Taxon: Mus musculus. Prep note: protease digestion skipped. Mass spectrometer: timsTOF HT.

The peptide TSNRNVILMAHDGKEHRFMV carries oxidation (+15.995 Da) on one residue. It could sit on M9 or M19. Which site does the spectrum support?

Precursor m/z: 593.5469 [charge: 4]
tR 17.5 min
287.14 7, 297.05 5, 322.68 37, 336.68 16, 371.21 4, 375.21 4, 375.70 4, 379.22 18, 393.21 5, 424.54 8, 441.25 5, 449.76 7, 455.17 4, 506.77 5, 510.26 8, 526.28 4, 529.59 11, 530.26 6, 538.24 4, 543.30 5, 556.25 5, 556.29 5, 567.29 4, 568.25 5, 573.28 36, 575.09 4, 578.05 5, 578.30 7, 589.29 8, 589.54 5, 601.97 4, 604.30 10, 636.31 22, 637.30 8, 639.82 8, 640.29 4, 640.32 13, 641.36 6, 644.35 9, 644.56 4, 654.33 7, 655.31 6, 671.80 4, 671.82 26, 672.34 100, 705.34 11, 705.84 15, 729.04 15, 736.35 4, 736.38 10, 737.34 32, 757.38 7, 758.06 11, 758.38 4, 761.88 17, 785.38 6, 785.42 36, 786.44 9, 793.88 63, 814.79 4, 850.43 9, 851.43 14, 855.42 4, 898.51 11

M19 carries the modification: TSNRNVILMAHDGKEHRFM(ox)V. The ions y10++ at 636.31, y11++ at 671.82 and y5 at 705.34 fit M19 and not M9.

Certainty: 98%
Marked peaks:
| m/z | ion |
|---|---|
| 287.14 | b5++ |
| 336.68 | b6++ |
| 393.21 | b7++ |
| 424.54 | y10+++ |
| 441.25 | b8-NH3++ |
| 449.76 | b8++ |
| 455.17 | internal-MAHD |
| 506.77 | b9-NH3++ |
| 510.26 | y8++ |
| 529.59 | y13+++ |
| 556.25 | b5-NH3 |
| 556.29 | b15+++ |
| 567.29 | y14+++ |
| 573.28 | b5 |
| 589.29 | parent-NH3++++ |
| 589.54 | parent-NH3++++ iso1 |
| 601.97 | b16+++ |
| 636.31 | y10++ |
| 639.82 | y11-CH4SO++ |
| 641.36 | y5-CH4SO |
| 644.35 | a6 |
| 654.33 | b6-H2O |
| 655.31 | b6-NH3 |
| 671.82 | y11++ |
| 672.34 | b6 |
| 705.34 | y5 |
| 737.34 | y12++ |
| 757.38 | y19+++ |
| 761.88 | y13-CH4SO++ |
| 785.38 | y13-NH3++ |
| 785.42 | b7 |
| 793.88 | y13++ |
| 850.43 | y14++ |
| 898.51 | b8 |